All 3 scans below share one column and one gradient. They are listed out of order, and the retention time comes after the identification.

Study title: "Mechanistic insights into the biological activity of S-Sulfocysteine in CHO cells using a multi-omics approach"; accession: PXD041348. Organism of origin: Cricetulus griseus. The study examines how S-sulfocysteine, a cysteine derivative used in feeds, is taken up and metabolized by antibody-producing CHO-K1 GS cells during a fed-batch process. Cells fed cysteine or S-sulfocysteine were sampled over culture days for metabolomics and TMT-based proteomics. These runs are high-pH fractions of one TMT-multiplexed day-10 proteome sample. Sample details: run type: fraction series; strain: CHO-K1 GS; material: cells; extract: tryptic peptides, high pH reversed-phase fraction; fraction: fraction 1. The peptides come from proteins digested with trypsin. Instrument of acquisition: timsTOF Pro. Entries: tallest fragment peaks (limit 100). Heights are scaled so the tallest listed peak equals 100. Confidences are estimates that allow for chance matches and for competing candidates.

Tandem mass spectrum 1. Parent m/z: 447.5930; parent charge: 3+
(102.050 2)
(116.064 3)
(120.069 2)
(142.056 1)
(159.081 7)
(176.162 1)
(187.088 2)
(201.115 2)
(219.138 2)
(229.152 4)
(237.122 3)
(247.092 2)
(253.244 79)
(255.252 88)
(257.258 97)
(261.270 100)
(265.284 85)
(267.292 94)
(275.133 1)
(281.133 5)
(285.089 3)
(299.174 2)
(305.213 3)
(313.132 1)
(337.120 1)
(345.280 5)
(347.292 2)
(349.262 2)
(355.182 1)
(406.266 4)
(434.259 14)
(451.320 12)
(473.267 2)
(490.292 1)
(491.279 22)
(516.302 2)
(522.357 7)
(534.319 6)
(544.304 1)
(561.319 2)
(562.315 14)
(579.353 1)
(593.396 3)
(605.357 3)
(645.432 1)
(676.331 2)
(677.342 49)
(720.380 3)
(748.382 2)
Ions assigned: 451.320: y1 +K[TMTpro], 522.357: y2 +A, 593.396: y3 +A, 434.259: b1 +[TMTpro]-E, 491.279: b2 +G, 562.315: b3 +A, 677.342: b4 +D, 748.382: b5 +A, 473.267: b2-18, 544.304: b3-18, 406.266: a1, 534.319: a3, 720.380: a5, 305.213: whole tag
Rank 1: [TMTpro]-EGADAAAK[TMTpro]
Match probability: 0.99
RT: 48.7 min

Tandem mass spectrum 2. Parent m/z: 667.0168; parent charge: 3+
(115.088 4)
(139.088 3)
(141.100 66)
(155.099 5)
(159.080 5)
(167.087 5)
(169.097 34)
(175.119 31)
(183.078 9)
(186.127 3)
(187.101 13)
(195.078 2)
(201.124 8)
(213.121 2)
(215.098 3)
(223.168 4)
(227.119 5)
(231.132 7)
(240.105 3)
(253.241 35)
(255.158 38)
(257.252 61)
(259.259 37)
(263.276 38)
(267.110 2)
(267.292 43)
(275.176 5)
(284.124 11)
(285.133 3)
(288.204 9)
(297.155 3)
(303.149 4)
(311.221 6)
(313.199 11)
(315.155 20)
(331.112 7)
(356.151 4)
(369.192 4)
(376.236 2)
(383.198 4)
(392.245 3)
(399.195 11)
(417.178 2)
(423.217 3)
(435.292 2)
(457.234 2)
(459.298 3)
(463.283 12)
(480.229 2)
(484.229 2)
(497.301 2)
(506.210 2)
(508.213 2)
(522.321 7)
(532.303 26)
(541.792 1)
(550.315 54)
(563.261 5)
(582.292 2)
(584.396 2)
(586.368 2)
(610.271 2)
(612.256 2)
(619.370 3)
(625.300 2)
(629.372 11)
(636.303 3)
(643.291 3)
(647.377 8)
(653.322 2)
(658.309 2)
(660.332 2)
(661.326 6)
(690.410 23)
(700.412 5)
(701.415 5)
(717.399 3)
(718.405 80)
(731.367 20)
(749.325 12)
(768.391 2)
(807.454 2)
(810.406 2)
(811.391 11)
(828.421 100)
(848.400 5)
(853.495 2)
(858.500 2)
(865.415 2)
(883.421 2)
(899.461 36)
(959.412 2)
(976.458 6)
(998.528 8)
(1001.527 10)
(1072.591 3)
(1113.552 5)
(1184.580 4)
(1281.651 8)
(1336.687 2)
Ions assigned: 175.119: y1 +R, 288.204: y2 +L, 660.332: y5 +QED, 731.367: y6 +A, 828.421: y7 +P, 899.461: y8 +A, 998.528: y9 +V, 1113.552: y10 +D, 1184.580: y11 +A, 1281.651: y12 +P, 392.245: b1 +[TMTpro]-S, 463.283: b2 +A, 550.315: b3 +S, 718.405: b5 +PA, 1001.527: b8 +PAD, 810.406: y7-18, 811.391: y7-17, 532.303: b3-18, 435.292: a2, 522.321: a3, 690.410: a5, 284.124: internal PAD, 297.155: internal PAQ
Rank 1: [TMTpro]-SASPAPADVAPAQEDLR
Match probability: 0.99
RT: 81.0 min

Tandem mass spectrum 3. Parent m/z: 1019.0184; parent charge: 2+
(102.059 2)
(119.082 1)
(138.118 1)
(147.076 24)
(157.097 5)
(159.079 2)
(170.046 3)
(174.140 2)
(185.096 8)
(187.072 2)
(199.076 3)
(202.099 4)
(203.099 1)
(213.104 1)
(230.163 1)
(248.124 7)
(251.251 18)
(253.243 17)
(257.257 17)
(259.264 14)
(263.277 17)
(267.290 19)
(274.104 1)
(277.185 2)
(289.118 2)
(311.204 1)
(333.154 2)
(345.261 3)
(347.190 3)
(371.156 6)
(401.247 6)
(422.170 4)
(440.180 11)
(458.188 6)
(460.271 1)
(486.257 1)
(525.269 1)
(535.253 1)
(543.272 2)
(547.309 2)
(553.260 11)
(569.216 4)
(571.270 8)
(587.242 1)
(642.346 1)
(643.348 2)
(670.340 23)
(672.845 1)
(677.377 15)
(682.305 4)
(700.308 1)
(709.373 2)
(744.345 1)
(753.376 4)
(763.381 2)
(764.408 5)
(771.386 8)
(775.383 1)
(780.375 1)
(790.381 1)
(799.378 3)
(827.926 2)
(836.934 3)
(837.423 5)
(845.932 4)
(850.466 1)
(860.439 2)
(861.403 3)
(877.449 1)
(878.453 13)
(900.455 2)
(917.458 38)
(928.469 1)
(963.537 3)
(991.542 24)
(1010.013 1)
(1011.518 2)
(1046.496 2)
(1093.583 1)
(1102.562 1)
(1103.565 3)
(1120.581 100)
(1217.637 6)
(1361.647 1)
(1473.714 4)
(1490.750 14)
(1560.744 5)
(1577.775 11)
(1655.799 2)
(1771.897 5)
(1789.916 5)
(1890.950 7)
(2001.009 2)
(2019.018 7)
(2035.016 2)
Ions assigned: 147.076: y1 +Q, 248.124: y2 +T, 347.190: y3 +V, 460.271: y4 +L, 547.309: y5 +S, 917.458: y9, 1046.496: y10 +E, 677.377: b4, 764.408: b5 +S, 878.453: b6 +N, 991.542: b7 +L, 1120.581: b8 +E, 1217.637: b9 +P, 1490.750: b12 +SGE, 1577.775: b13 +S, 1789.916: b15 +LV, 1890.950: b16 +T, 860.439: b6-18, 1102.562: b8-18, 1103.565: b8-17, 1473.714: b12-17, 1560.744: b13-17, 1771.897: b15-18, 963.537: a7, 1010.013: precursor-18^2, 187.072: internal GE, 274.104: internal SGE, 371.156: internal EPSG, 458.188: internal PSGES, 571.270: internal PSGESL
Rank 1: [TMTpro]-ADSVSNLEPSGESLVTQ
Match probability: 0.99
RT: 114.2 min